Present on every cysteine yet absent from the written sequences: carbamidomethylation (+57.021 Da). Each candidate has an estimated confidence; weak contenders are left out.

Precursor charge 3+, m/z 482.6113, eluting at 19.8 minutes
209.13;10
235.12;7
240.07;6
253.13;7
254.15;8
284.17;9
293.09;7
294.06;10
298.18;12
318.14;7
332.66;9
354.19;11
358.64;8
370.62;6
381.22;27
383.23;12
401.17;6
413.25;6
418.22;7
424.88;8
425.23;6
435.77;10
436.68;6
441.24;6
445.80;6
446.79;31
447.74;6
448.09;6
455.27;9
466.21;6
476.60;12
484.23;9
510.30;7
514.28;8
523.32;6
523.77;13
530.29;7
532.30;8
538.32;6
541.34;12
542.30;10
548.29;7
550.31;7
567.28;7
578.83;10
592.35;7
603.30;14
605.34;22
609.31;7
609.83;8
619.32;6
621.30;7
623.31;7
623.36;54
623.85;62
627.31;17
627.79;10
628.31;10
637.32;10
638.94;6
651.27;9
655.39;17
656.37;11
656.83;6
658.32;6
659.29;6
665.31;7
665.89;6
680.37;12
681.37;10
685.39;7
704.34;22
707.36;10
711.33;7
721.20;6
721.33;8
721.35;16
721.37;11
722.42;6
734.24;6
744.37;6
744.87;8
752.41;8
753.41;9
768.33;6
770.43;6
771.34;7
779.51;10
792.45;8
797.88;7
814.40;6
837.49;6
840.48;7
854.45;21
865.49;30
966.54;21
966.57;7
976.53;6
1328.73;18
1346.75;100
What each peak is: y3 +PHK = 381.22 | y5 +EL = 623.36 | y12 = 1346.75 | b5 = 541.34 | b6 +N = 655.39 | y5-H2O = 605.34 | y10-H2O^2 = 578.83 | y12-H2O = 1328.73 | b3-H2O = 254.15 | parent-H2O^3 = 476.60 | internal AIRN = 455.27
Candidate sequences:
#1 VTAIRNPAELPHK (fairly high)
Elemental formula: C64H108N20O18; Theoretical neutral mass: 1444.8150 Da; Mass error: -2.1 ppm; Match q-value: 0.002; Protein match: Glyceraldehyde 3-phosphate dehydrogenase (CCNA_03358, A0A0H3CEP3); Taxon: Caulobacter vibrioides

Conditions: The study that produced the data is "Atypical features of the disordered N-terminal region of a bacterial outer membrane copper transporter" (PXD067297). The sample was taken from Caulobacter vibrioides NA1000. Conditions of this sample: strain: NA1000; medium: PYE. Proteolysis was carried out with trypsin. Instrument used: timsTOF Pro.